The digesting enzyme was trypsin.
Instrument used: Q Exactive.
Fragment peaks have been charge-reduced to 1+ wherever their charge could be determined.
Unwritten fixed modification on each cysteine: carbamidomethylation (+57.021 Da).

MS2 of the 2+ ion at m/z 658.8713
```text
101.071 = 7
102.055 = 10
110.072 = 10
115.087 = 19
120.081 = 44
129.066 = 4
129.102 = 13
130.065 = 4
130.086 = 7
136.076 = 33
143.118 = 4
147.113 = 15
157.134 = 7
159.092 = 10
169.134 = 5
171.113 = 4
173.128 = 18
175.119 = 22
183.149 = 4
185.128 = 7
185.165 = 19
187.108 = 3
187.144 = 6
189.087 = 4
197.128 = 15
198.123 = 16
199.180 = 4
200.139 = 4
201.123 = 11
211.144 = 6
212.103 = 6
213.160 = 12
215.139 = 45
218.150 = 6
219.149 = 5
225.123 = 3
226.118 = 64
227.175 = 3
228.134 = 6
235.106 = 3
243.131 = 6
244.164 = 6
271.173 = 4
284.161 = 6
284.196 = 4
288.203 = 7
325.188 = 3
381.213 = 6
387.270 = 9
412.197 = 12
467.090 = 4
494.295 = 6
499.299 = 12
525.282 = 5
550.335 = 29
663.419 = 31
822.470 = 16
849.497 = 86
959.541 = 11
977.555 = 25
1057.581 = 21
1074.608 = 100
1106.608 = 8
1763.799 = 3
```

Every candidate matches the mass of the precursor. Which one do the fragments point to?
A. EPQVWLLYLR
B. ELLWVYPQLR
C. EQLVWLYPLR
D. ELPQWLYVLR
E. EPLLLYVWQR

ELPQWLYVLR (D). Totals of matched b and y ions: 2 for A, 4 for B, 2 for C, 9 for D and 2 for E.

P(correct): 99%
Fragment annotation: Q immonium = 101.07, a1+ = 102.06, Y immonium = 136.08, W immonium = 159.09, y1+ = 175.12, int LP-CO = 183.15, int VL-CO = 185.17, int PQ-CO = 198.12, int LP = 211.14, int VL = 213.16, a2+ = 215.14, b2-H2O+ = 225.12, int PQ = 226.12, b2+ = 243.13, y2-NH3+ = 271.17, y2+ = 288.20, y3+ = 387.27, int PQW = 412.20, int LPQW = 525.28, y4+ = 550.34, y5+ = 663.42, y6+ = 849.50, y7+ = 977.56, y8-NH3+ = 1057.58, y8+ = 1074.61